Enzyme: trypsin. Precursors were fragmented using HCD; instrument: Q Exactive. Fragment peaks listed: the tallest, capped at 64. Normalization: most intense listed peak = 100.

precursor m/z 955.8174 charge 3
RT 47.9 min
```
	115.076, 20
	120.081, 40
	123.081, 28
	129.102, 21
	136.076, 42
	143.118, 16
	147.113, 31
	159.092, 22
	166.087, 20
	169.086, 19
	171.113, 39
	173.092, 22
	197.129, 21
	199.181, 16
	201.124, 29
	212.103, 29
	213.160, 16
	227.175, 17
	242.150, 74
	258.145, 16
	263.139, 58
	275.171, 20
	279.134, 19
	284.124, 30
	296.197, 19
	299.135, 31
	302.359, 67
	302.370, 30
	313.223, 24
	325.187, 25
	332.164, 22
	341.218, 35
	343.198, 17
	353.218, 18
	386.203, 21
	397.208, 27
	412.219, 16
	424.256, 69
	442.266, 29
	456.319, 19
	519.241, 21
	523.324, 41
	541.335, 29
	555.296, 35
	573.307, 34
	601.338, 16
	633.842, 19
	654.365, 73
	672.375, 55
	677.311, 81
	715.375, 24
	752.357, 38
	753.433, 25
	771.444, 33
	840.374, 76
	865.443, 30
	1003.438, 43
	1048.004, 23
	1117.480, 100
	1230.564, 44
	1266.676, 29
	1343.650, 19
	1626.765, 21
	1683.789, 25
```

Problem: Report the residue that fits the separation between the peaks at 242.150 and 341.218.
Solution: Difference 99.068, in line with valine (V) (residue mass 99.068).

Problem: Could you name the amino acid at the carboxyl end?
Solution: That is lysine (K).

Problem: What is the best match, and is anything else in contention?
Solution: VAAVTVMVPNSLGPGELINYYGTDEQK
Chance of being right: 0.99

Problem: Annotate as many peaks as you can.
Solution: 129.102 -> y1-18, 136.076 -> imm. Y, 143.118 -> a2, 147.113 -> y1, 171.113 -> b2, 197.129 -> internal VP, 199.181 -> internal LI-28, 201.124 -> internal VT, 212.103 -> internal PN, 227.175 -> internal LI, 242.150 -> b3, 258.145 -> y2-17, 275.171 -> y2, 284.124 -> internal PGE, 299.135 -> internal PNS, 313.223 -> a4, 325.187 -> internal LGPG, 332.164 -> internal TVM, 341.218 -> b4, 343.198 -> internal AAVT, 386.203 -> y3-18, 397.208 -> internal PGEL, 412.219 -> internal PNSL, 424.256 -> b5-18, 442.266 -> b5, 519.241 -> y4, 523.324 -> b6-18, 541.335 -> b6, 654.365 -> b7-18, 672.375 -> b7, 677.311 -> y6, 753.433 -> b8-18, 771.444 -> b8, 840.374 -> y7, 1003.438 -> y8, 1048.004 -> y19^2, 1117.480 -> y9, 1230.564 -> y10, 1343.650 -> y11, 1626.765 -> y14, 1683.789 -> y15

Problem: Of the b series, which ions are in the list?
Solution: b2, b3, b4, b5, b6, b7 and b8.